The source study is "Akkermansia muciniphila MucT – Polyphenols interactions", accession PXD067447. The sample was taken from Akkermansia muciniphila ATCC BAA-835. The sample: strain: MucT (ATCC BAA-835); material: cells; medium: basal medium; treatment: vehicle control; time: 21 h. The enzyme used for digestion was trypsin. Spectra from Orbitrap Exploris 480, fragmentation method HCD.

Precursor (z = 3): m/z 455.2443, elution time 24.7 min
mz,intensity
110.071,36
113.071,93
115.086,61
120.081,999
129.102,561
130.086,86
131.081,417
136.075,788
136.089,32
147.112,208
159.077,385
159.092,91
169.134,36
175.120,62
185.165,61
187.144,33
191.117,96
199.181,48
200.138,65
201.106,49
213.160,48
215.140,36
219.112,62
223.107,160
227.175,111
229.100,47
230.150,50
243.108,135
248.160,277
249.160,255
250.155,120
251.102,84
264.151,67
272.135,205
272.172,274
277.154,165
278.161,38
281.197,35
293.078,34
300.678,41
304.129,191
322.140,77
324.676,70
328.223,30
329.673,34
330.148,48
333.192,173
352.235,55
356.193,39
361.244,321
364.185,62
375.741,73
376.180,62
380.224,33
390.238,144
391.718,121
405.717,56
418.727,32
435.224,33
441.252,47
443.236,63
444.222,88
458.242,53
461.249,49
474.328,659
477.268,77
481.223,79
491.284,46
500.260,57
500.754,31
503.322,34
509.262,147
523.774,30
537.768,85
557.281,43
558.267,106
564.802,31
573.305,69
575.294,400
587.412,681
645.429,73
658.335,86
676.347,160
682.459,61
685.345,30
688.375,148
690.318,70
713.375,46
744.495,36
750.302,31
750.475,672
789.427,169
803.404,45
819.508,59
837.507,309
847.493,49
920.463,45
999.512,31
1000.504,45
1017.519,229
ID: FAKPMTLNQWK [99%]
Modifications: none
Molecular formula: C64H98N16O15S
Bond coverage: 9 of 10
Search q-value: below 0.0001
Protein match: PDZ domain-containing protein (Amuc_2107, B2UPN8)
Observed mass: 1362.711 Da
Matched peaks: 120.081 is imm F; 129.102 is y1-H2O; 575.294 is b5; 1017.519 is y8; 147.112 is y1; 333.192 is y2; 789.427 is b7; 676.347 is b6; 688.375 is y5; 509.262 is y8^2; 191.117 is a2; 159.092 is imm W; 444.222 is y3-NH3; 130.086 is y1-NH3; 658.335 is b6-H2O; 573.305 is y9^2; 443.236 is b8-H2O^2; 219.112 is b2; 500.260 is y8-H2O^2; 458.242 is internal KPMT; 461.249 is y3; 330.148 is internal PMT; 920.463 is y7; 557.281 is y4-H2O; 356.193 is internal LNQ; 329.673 is b6-H2O^2; 999.512 is y8-H2O
Another precursor seems to contribute: ASYIILTK, 2+, precursor 454.78. Ions: 159.077 is b2; 248.160 is y2; 322.140 is b3; 361.244 is y3; 435.224 is b4; 474.328 is y4; 587.412 is y5; 750.475 is y6; 837.507 is y7